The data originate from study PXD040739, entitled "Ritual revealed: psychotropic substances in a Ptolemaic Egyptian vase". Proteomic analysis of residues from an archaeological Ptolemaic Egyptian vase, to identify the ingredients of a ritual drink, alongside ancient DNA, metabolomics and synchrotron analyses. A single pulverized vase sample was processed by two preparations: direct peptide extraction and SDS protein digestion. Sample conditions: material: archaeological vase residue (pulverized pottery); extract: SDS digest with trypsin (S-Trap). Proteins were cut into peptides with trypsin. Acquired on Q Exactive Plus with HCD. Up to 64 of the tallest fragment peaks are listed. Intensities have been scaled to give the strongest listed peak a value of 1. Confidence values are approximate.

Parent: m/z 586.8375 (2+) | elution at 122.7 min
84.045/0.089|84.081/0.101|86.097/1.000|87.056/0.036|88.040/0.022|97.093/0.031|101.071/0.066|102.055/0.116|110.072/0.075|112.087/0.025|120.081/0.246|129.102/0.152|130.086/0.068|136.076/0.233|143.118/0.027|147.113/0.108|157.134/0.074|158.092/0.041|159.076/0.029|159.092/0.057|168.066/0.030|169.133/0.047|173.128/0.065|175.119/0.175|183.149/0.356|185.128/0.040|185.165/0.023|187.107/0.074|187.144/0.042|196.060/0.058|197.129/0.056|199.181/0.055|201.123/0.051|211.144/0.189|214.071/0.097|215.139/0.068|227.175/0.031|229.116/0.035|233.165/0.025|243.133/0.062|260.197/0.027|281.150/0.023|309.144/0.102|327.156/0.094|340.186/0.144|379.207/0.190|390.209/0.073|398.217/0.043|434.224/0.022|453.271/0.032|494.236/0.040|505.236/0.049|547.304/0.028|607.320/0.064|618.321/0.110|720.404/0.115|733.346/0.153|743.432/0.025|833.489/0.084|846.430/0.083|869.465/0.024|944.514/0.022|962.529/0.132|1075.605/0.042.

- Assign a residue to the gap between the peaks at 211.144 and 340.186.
  The gap comes to 129.042. The residue that fits is glutamate (E), residue mass 129.043.

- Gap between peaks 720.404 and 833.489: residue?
  Gap 113.085: leucine or isoleucine (L/I), residue mass 113.084.

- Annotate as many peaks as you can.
  175.119	y1+
607.320	y5+
720.404	y6+
833.489	y7+
962.529	y8+
1075.605	y9+
211.144	b2+
340.186	b3+
453.271	b4+
158.092	y1-NH3+
944.514	y8-H2O+
183.149	a2+
199.181	internal IL-CO
215.139	internal LE-CO
227.175	internal IL
243.133	internal LE
84.045	imm E-H2O
86.097	imm L/I
88.040	imm D
102.055	imm E
112.087	imm R-NH3
120.081	imm F

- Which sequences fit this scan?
  PLEILVDAFR - 0.99

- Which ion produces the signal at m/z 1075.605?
  Ion: y9+. m/z: 1075.605. Corresponds to the last 9 residues (LEILVDAFR), charge 1+.